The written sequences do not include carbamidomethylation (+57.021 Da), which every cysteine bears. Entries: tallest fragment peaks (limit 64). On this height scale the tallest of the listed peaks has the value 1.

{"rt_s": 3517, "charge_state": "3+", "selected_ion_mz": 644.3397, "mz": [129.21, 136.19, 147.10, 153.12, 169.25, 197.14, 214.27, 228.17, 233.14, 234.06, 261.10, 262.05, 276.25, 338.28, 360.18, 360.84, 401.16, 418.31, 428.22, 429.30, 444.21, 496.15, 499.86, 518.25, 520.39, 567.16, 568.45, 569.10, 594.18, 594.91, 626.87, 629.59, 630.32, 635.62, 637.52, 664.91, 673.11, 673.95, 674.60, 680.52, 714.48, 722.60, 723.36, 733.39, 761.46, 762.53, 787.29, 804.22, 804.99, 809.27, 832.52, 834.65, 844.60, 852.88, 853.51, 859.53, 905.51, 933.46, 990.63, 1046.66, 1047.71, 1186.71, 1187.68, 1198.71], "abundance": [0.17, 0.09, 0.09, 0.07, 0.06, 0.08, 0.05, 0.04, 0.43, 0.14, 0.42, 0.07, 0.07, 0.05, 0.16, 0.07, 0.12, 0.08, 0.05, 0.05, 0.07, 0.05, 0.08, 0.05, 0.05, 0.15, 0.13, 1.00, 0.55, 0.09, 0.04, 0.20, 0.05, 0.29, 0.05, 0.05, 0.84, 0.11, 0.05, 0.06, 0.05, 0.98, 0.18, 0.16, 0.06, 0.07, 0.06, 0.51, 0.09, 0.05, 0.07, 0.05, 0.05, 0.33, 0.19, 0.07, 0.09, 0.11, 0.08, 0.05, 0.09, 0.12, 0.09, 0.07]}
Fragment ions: 147.10 (y1 +K), 276.25 (y2 +E), 418.31 (y4 +AA), 630.32 (y6 +PD), 990.63 (y9 +FGR), 496.15 (y9++), 1186.71 (y11 +PV), 594.18 (y11++), 629.59 (y12++ +A), 673.11 (y13++ +S), 722.60 (y14++ +V), 804.22 (y15++ +Y), 852.88 (y16++ +P), 569.10 (y16+++), 228.17 (b3 +AGV), 674.60 (b7), 401.16 (y4-NH3), 129.21 (b2 or y1-H2O), 136.19 (imm Y), 1187.68 (y11 isotope)
Possible sequences: {"AGVPYVSAPVFGRPDAAEK": "99%"}
Mods: none
Calculated monoisotopic mass: 1929.9949 Da
Mass error: +1.2 ppm
Share of listed intensity explained: 55%
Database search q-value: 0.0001
Order not fixed by the main ion series: A1-V3, P9-V10, F11-R13, P14-D15

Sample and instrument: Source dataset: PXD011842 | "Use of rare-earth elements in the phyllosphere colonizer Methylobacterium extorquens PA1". The sample material stems from Methylorubrum extorquens PA1. Sample conditions: strain: PA1; material: bacterial cells. The protein sample was treated with trypsin for digestion. Instrument: Orbitrap Fusion; fragmentation: HCD. Fragments were measured at unit resolution, so match them within 0.5 m/z.